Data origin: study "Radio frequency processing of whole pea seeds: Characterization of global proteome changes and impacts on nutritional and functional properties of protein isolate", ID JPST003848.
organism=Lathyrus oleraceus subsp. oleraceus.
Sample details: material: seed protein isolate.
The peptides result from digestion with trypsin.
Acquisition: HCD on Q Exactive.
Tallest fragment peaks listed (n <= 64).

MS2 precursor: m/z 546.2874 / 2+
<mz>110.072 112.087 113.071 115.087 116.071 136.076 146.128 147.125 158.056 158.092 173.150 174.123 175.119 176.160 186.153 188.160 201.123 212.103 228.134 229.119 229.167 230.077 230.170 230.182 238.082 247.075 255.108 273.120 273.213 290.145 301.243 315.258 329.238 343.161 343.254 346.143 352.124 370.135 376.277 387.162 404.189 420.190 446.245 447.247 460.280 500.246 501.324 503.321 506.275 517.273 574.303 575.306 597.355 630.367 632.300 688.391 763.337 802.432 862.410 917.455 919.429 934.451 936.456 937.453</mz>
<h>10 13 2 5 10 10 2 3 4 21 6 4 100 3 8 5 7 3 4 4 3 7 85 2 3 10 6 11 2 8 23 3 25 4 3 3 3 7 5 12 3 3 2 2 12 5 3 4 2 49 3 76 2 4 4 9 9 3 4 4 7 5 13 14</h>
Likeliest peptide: (tmt)-VMDINDR, 90%
Mods: a TMT 6/10/11-plex tag on the N-terminus
Formula: C42[13C]4H79N12[15N]O15S
Theoretical neutral mass: 1090.5644 Da
Intensity explained: 73%
Backbone bonds with an ion: 6 of 6
Precursor neutral mass: 1090.560 Da
Ion assignments: 112.087 (imm R-NH3) | 158.092 (y1-NH3) | 175.119 (y1) | 201.123 (internal-DI-CO) | 228.134 (internal-IN) | 229.119 (internal-DI) | 230.077 (internal-ND) | 230.170 (cleaved tag) | 247.075 (internal-MD) | 273.120 (y2-NH3) | 290.145 (y2) | 301.243 (a1) | 329.238 (b1) | 343.161 (internal-DIN) | 387.162 (y3-NH3) | 404.189 (y3) | 460.280 (b2) | 500.246 (y4-NH3) | 517.273 (y4) | 575.306 (b3) | 632.300 (y5) | 688.391 (b4) | 763.337 (y6) | 802.432 (b5) | 917.455 (b6)